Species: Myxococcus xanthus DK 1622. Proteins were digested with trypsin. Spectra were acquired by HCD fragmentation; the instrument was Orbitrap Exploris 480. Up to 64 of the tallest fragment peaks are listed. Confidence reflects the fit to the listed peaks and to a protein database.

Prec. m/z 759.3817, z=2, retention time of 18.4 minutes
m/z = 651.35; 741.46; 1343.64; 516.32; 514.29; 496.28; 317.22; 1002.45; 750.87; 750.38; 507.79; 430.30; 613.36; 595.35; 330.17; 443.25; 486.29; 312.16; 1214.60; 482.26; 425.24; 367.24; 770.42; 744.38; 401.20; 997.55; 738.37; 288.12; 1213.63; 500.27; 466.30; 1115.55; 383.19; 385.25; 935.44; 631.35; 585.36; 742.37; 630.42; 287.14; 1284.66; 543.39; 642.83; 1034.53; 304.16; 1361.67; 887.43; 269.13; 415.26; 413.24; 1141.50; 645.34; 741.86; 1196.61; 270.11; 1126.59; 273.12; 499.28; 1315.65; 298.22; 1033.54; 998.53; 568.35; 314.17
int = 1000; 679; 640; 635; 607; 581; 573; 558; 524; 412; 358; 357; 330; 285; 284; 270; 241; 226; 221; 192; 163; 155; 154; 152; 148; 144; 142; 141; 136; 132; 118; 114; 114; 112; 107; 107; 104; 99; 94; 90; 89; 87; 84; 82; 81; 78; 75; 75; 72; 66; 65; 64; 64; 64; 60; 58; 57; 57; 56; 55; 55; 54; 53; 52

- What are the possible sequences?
  SEASENIRDIVER
Assignment confidence: near certain, 99%

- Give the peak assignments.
  m/z 651.35: y11 2+
m/z 1343.64: b12
m/z 516.32: y4
m/z 1002.45: b9
m/z 750.87: precursor-NH3 2+
m/z 750.38: precursor-H2O 2+
m/z 507.79: y8 2+
m/z 1214.60: b11
m/z 770.42: y6-NH3
m/z 997.55: y8-NH3
m/z 288.12: b3
m/z 1213.63: y10-NH3
m/z 1115.55: b10
m/z 631.35: y5
m/z 287.14: y2-NH3
m/z 1284.66: y11-NH3
m/z 642.83: y11-NH3 2+
m/z 304.16: y2
m/z 887.43: b8
m/z 1196.61: b11-H2O
m/z 270.11: b3-H2O
m/z 1126.59: y9-NH3
m/z 1315.65: a12

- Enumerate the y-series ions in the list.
  y2, y4, y5, y8 and y11.